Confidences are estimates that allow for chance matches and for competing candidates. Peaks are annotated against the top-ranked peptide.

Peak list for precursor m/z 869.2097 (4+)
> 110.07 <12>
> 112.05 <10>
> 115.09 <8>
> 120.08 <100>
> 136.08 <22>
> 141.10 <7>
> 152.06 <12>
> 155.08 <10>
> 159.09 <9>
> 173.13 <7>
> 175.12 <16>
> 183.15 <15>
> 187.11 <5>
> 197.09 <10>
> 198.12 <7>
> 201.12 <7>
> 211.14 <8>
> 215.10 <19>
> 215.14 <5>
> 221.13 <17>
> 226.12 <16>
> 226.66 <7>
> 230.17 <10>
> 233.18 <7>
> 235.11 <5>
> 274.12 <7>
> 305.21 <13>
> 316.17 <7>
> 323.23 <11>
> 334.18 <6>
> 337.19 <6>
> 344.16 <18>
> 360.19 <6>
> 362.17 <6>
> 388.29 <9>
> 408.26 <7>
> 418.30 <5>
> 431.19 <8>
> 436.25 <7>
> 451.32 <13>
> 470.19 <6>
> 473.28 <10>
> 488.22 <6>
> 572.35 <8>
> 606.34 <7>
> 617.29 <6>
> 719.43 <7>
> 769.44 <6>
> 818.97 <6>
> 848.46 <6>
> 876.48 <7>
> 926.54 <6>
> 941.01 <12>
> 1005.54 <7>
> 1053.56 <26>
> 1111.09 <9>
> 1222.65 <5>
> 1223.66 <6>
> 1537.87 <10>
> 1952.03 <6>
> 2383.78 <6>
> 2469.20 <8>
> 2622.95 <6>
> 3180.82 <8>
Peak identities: y1 = 175.12; y4 = 473.28; y5 = 572.35; y10 = 1537.87; y10++ = 769.44; y11++ = 818.97; y12++ = 876.48; y13++ = 941.01; y15++ = 1053.56; b2 = 215.10; b3 = 362.17; b2-H2O = 197.09; b3-H2O = 344.16; b4-H2O = 431.19; b5-H2O = 488.22; a2 = 187.11; a3 = 334.18; internal GP = 155.08; internal LS-CO = 173.13; internal PI-CO = 183.15; internal PQ-CO = 198.12; internal LS = 201.12; internal PI = 211.14; internal PQ = 226.12; internal FS = 235.11; internal PAGPI = 436.25; internal PQED = 470.19; imm. F = 120.08; tag ion = 305.21
Best hit: (ac)-ATFSGPAGPILSLNPQEDVEFQK(tmtpro)EVAQVR
Posterior probability: 0.90
Modifications: acetylation on the N-terminus and a TMTpro tag on K23 | Matched intensity: 57% | Bonds covered: 10 of 28 | Protein match: MKI67 FHA domain-interacting nucleolar phosphoprotein (NIFK, Q9BYG3) | Taxon: Homo sapiens | Stretches of unproven order: A1-T2, S4-N14, P15-Q16, E20-E24, A26-V28

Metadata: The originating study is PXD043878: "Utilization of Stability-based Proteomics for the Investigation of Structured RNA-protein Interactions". organism=Homo sapiens. Recorded for this sample: strain: LNCaP; material: nuclear lysate. The peptides come from proteins digested with trypsin. Acquired on Orbitrap Exploris 480 with HCD.